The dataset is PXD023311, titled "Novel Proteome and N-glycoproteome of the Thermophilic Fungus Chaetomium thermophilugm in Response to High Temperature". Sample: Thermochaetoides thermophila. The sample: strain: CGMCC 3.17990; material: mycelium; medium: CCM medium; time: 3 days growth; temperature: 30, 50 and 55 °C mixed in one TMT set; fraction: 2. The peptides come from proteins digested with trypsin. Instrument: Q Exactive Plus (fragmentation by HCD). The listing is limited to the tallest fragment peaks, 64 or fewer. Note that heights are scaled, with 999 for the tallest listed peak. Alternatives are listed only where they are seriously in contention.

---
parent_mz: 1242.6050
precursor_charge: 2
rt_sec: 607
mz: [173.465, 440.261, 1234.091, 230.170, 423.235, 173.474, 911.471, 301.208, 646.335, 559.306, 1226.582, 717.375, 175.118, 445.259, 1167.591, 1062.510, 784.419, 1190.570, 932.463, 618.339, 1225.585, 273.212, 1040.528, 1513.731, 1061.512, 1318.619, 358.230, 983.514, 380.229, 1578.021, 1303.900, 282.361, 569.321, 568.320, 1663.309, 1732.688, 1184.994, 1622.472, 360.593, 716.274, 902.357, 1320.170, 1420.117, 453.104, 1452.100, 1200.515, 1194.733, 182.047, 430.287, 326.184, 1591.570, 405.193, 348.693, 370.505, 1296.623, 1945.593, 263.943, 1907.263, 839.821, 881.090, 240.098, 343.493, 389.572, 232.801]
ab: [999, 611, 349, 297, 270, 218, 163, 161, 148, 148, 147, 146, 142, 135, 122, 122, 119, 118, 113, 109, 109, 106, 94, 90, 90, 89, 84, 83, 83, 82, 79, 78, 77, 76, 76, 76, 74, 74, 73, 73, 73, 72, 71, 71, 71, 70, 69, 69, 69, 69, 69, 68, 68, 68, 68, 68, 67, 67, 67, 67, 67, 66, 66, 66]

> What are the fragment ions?
175.118 is y1 | 440.261 is y4 | 568.320 is y5 | 911.471 is y8 | 1167.591 is y10 | 301.208 is b1 | 358.230 is b2 | 445.259 is b3 | 559.306 is b4 | 646.335 is b5 | 717.375 is b6 | 932.463 is b8 | 1061.512 is b9 | 326.184 is y3-NH3 | 423.235 is y4-NH3 | 273.212 is a1 | 618.339 is a5 | 1234.091 is prec-NH3²⁺ | 230.170 is intact tag

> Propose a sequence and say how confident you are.
[TMT6plex]-AGSNSASQEQQQQQSQQPPAR
Posterior probability: 99%
Runners-up: n/a